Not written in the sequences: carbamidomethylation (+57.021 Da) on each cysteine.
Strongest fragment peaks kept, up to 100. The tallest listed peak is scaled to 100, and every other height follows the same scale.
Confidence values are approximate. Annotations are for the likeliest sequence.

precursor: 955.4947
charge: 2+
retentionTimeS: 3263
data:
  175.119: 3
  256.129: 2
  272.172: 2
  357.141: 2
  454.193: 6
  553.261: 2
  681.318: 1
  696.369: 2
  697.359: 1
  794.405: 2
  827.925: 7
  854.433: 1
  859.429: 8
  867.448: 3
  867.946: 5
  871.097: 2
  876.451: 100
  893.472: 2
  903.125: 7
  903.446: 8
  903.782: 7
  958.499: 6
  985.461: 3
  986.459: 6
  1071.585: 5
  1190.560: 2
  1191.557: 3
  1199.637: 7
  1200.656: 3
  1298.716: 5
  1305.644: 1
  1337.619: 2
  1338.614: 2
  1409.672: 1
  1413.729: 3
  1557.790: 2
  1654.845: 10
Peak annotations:
175.119 y1 +R
696.369 y6
859.429 y7 +Y
958.499 y8 +V
1071.585 y9 +L
1199.637 y10 +Q
1298.716 y11 +V
1413.729 y12 +D
1557.790 y14 +GS
1654.845 y15 +P
827.925 y15^2
876.451 y16^2 +P
256.129 b3 +SAP
867.448 y16-18^2
867.946 y16-17^2
357.141 int PGSD
454.193 int PPGSD
553.261 int PPGSDV
Hits: {"SAPPGSDVQLVYTTTFAR": "90%"}
Mods: none | Molecular formula: C85H132N22O28 | Monoisotopic mass: 1908.9581 Da | Explained intensity: 76% | Cleavages seen: 11 of 17 | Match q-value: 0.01 | Protein match: Aminopeptidase N (FRAAL1858, Q0RPM3) | Measured neutral mass: 1908.975 Da | Residues the ladder does not order: S1-A2, G5-S6, T13-A17

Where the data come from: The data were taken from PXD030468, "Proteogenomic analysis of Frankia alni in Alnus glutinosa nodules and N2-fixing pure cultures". The sample was obtained from Frankia alni. The sample: strain: ACN14a. Digestion of the proteins employed trypsin. Instrument of acquisition: Q Exactive HF.